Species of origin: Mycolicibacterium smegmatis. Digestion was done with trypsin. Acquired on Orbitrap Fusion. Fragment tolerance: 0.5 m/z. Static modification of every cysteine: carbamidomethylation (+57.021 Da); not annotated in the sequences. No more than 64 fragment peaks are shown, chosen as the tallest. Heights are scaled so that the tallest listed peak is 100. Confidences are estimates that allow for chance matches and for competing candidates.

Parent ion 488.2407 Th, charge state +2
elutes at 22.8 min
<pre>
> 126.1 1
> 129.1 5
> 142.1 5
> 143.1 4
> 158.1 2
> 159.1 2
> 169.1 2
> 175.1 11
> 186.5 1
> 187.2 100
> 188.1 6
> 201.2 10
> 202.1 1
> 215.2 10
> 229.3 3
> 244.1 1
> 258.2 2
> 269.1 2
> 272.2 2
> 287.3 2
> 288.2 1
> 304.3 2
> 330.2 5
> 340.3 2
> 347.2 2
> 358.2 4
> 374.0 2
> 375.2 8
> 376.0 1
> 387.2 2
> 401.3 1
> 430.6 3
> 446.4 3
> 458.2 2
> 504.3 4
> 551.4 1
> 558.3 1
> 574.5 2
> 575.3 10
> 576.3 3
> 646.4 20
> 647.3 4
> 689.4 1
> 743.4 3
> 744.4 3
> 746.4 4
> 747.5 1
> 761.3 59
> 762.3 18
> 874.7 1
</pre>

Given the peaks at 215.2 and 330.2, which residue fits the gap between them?
That is a gap of 115.0, so it matches aspartate (D) (residue mass 115.0).

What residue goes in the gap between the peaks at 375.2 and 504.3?
The separation is 129.1, consistent with glutamate (E) at residue mass 129.0.

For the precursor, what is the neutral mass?
974.467 Da, i.e. (m/z − 1.00728) × 2.

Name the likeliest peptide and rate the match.
TIDAAEAER
Probability correct: 99%
Alternatives: -

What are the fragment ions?
  158.1 y1-NH3
  175.1 y1
  187.2 a2
  215.2 b2
  287.3 y2-NH3
  330.2 b3
  358.2 y3-NH3
  375.2 y3
  401.3 b4
  504.3 y4
  575.3 y5
  576.3 y5 M+1
  646.4 y6
  647.3 y6 M+1
  743.4 y7-H2O
  761.3 y7
  762.3 y7 M+1

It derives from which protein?
Probable enoyl-CoA hydratase echA8 (MSMEG_5277, A0R2Y5), residues 165 to 173.

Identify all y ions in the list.
y1, y3, y4, y5, y6 and y7.

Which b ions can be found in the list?
b2, b3 and b4.